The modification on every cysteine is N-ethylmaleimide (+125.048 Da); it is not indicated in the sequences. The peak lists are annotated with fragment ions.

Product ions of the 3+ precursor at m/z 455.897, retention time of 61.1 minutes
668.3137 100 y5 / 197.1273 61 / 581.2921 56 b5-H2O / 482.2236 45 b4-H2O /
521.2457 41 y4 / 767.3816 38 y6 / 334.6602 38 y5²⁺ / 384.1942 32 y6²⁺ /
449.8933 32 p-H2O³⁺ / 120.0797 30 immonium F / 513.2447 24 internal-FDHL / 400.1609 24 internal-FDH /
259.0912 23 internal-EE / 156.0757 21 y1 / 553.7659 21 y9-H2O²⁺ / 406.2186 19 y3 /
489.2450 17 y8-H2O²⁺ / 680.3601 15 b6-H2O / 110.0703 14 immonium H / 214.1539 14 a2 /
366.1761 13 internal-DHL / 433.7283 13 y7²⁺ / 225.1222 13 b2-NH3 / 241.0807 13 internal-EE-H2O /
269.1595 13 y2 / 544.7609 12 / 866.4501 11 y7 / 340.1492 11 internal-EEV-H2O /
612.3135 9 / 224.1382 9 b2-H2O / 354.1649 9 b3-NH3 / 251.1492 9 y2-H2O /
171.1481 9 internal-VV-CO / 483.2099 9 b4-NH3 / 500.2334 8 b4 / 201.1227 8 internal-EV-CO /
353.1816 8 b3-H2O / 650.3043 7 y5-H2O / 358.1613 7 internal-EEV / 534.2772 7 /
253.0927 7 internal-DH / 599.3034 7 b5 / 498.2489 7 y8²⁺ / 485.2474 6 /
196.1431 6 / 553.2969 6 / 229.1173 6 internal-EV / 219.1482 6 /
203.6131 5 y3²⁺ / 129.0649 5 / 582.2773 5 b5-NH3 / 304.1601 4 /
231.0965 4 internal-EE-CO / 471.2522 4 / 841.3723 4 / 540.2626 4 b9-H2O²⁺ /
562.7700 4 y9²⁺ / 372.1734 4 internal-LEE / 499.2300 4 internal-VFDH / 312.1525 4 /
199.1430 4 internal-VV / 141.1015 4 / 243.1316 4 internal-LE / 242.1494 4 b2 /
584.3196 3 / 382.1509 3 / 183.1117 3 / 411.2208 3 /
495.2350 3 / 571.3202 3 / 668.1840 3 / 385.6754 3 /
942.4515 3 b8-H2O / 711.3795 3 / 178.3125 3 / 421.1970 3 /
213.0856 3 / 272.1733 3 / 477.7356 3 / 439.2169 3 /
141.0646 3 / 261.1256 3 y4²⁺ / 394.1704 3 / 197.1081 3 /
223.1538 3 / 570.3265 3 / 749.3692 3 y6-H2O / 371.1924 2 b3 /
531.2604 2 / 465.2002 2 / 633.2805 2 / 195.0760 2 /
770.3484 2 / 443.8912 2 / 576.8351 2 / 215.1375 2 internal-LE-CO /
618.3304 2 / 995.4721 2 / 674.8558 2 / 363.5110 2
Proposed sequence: QLEEVVFDHLH
Probability correct: 99%
Mods: none | Monoisotopic mass: 1364.6725 Da | Bonds covered: 9 of 10 | Neutral mass: 1364.669 Da | Cleavage: one end was not made by the enzyme

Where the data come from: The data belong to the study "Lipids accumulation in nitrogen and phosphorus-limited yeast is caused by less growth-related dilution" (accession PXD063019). The study covers Yarrowia lipolytica and Rhodotorula toruloides. Sample conditions: strain: IFO0880; material: cells; method: label-free data-dependent acquisition, Orbitrap Fusion Lumos. Digestion protease: trypsin. Precursors were fragmented using HCD.